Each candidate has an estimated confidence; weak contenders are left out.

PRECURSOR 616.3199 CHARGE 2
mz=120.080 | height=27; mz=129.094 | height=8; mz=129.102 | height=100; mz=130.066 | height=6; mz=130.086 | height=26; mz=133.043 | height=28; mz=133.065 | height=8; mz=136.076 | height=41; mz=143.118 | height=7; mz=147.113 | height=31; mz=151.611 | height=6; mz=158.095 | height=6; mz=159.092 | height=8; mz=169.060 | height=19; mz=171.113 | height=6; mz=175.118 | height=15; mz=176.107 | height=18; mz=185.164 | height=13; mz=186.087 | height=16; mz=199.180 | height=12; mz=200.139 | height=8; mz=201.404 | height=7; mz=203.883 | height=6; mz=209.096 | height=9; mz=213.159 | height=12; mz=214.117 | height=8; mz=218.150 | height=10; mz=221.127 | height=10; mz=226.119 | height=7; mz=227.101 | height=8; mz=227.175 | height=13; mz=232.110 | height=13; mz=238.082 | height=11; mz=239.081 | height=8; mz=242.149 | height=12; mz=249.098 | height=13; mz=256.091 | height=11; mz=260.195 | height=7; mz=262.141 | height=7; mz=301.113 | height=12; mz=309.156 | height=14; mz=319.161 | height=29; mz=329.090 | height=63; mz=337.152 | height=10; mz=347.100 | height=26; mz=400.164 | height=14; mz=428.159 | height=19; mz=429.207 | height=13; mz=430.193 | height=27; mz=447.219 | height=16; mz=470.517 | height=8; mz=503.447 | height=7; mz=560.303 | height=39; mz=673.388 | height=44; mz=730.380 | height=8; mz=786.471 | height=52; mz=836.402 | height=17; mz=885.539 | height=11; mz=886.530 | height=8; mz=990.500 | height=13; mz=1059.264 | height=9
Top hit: EGC[Carbamidomethyl]VLIIQGDK
Match probability: 0.99
Calculated mass: 1230.6278 Da
Mass error: -2.1 ppm
Explained intensity: 62%
Cleavages seen: 8 of 10
Measured neutral mass: 1230.625 Da
Order taken from the database: E1-C3
Fragment annotation: 129.10: y1-H2O | 329.09: b3-H2O | 786.47: y7 | 673.39: y6 | 560.30: y5 | 147.11: y1 | 319.16: y3 | 133.04: C(cam) immonium | 430.19: y4-NH3 | 130.09: y1-NH3 | 347.10: b3 | 169.06: b2-H2O | 428.16: b4-H2O | 186.09: QG internal | 447.22: y4 | 429.21: y4-H2O | 227.18: LI internal | 185.16: VL-CO internal | 199.18: LI-CO internal | 301.11: QGD internal | 213.16: VL internal | 242.15: IQ internal | 885.54: y8 | 262.14: y2

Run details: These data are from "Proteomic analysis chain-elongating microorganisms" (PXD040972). Recorded for this sample: organism: Clostridium kluyveri-dominated enrichment culture; material: cell pellet; medium: mineral medium. The digest was prepared with trypsin. Instrument: Q Exactive (fragmentation by HCD).